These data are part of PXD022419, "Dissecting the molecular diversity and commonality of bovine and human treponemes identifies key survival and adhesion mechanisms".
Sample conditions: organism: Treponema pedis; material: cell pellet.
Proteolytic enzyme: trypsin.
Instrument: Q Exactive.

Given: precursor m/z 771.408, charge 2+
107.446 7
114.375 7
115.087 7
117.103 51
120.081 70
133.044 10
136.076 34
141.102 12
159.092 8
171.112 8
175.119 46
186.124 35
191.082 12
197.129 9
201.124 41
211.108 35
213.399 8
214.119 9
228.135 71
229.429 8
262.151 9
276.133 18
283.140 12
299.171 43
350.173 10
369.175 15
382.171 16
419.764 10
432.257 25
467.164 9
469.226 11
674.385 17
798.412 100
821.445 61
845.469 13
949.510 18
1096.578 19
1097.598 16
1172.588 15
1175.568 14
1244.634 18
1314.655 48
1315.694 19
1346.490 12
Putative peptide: VQAFFQFLEGISR
Estimated confidence: 99%
Mods: none | Elemental formula: C73H108N18O19 | Calculated mass: 1540.8038 Da | Backbone bonds with an ion: 9 of 12 | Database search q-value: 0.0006 | Precursor neutral mass: 1540.801 Da | Residues the ladder does not order: V1-Q2, L8-E9, G10-I11
Assignments: 120.08 (imm(F)), 171.11 (internal-GI), 175.12 (y1+), 201.12 (internal-IS), 211.11 (b2-NH3+), 228.14 (b2+), 262.15 (y2+), 276.13 (internal-FQ), 299.17 (b3+), 432.26 (y4+), 674.39 (y6+), 821.45 (y7+), 949.51 (y8+), 1096.58 (y9+)